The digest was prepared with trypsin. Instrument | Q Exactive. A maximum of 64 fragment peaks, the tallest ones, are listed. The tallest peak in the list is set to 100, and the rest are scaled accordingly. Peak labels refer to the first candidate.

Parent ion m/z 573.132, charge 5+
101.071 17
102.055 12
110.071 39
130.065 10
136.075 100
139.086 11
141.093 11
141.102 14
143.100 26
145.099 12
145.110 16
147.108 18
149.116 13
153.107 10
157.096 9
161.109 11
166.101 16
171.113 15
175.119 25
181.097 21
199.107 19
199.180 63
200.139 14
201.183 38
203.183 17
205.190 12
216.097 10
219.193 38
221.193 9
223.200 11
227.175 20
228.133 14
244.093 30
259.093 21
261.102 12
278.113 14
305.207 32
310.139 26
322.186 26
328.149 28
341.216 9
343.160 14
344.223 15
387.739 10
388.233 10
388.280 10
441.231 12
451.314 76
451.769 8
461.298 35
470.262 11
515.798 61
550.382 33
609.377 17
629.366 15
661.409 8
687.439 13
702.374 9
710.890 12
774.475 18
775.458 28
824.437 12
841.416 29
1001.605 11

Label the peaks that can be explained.
- 451.314: y1 +K(itraq8)
- 550.382: y2 +V
- 687.439: y3 +H
- 344.223: y3++
- 774.475: y4 +S
- 387.739: y4++
- 451.769: y5++ +Q
- 515.798: y7++ +GA
- 629.366: y9++ +NL
- 710.890: y10++ +Y
- 227.175: b2 +II
- 341.216: b3 +N
- 470.262: b4 +E
- 702.374: y10-NH3++
- 199.180: a2
- 310.139: internal PTE-H2O
- 328.149: internal PTE
- 343.160: internal NEV
- 441.231: internal PTEI
- 661.409: internal EVK(itraq8)
- 775.458: internal NEVK(itraq8)
- 101.071: imm Q
- 102.055: imm E
- 110.071: imm H
- 136.075: imm Y

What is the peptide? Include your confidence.
- IINEVK(itraq8)PTEIYNLGAQSHVK(itraq8) (0.99)

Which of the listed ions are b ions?
b2, b3 and b4.

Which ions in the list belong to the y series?
y1, y2, y3, y4, y5, y7, y9 and y10.

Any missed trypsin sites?
None were missed.